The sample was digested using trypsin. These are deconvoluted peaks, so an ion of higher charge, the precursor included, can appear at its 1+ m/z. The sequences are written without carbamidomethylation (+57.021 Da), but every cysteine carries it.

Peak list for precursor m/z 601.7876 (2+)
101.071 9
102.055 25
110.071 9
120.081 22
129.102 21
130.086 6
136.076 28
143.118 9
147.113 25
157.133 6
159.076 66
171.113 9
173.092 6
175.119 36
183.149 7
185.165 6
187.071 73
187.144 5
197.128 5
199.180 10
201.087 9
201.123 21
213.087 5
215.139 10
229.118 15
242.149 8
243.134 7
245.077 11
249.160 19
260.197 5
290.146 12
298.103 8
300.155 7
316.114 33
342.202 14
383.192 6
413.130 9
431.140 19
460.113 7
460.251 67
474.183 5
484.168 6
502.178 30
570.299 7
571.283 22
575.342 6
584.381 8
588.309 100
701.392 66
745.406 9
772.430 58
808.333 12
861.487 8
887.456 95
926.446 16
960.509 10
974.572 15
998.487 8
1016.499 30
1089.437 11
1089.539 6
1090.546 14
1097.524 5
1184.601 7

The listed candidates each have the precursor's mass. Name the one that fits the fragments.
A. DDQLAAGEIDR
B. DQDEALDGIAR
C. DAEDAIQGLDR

The answer is C.

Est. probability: 0.99
Marked peaks: 101.071 -> Q immonium; 102.055 -> E immonium; 143.118 -> internal-GL-28; 159.076 -> a2; 171.113 -> internal-GL; 173.092 -> internal-AE-28; 175.119 -> y1; 187.071 -> b2; 201.087 -> internal-AE; 201.123 -> internal-LD-28; 229.118 -> internal-LD; 242.149 -> internal-IQ; 245.077 -> internal-ED; 290.146 -> y2; 298.103 -> b3-18; 300.155 -> internal-DAI; 316.114 -> b3; 413.130 -> b4-18; 431.140 -> b4; 460.251 -> y4; 474.183 -> a5; 484.168 -> b5-18; 502.178 -> b5; 570.299 -> y5-18; 571.283 -> y5-17; 588.309 -> y5; 701.392 -> y6; 772.430 -> y7; 887.456 -> y8; 998.487 -> y9-18; 1016.499 -> y9